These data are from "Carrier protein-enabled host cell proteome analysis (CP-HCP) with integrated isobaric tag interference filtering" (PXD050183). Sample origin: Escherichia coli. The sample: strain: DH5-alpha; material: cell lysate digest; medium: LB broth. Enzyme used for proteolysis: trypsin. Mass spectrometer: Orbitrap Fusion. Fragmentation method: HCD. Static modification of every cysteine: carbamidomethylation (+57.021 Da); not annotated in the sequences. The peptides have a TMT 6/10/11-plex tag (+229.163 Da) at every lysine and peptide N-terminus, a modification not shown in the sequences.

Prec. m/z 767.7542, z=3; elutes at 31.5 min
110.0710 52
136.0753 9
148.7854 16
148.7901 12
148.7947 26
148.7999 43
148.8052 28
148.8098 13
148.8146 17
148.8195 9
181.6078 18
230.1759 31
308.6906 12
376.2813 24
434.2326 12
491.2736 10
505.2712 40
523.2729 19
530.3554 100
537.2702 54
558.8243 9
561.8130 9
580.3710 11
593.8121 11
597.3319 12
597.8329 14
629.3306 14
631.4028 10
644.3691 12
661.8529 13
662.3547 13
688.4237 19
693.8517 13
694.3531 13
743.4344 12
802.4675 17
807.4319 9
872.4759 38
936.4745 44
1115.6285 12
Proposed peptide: GM[Oxidation]PLYEHIAELNGTPGK (99%)
Modifications: oxidation on M2
Theoretical neutral mass: 2300.2240 Da
Observed mass: 2300.241 Da
Order not shown by the fragments: G1-M2, P3-L4, P15-G16
Annotation: y1 +K (376.2813), y3 +PG (530.3554), y4 +T (631.4028), y5 +G (688.4237), y6 +N (802.4675), y9 +AEL (1115.6285), b2 +GM[Oxidation] (434.2326), b4 +PL (644.3691), b5 +Y (807.4319), b6 +E (936.4745), b7^2+ +H (537.2702), b8^2+ +I (593.8121), b9^2+ +A (629.3306), b10^2+ +E (693.8517), b4-CH4SO (580.3710), b5-CH4SO (743.4344), b6-CH4SO (872.4759), imm(H) (110.0710), imm(Y) (136.0753), b10^2+ 13C (694.3531)